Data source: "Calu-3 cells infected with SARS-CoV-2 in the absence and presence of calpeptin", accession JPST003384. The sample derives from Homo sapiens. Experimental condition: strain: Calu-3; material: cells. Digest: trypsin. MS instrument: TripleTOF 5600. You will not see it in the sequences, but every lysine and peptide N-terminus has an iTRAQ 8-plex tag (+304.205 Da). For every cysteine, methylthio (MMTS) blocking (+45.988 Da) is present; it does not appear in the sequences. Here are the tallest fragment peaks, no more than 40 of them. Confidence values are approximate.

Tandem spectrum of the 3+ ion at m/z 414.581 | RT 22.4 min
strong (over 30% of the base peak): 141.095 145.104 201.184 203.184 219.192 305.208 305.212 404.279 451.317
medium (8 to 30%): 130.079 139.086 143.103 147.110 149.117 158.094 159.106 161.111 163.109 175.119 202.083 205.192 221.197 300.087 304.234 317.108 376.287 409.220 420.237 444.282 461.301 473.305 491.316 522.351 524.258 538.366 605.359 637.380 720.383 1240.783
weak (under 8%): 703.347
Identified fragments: {"451.317": "y1", "637.380": "y3", "404.279": "b1", "491.316": "b2", "605.359": "b4", "473.305": "b2-H2O", "376.287": "a1", "202.083": "int. SGG", "305.212": "whole tag"}
Putative peptide: VSGGGEK, probability 90%
Molecular formula: C39[13C]14H92N14[15N]2O17
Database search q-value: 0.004
Protein: Unconventional myosin-If (MYO1F, O00160)
Precursor neutral mass: 1240.721 Da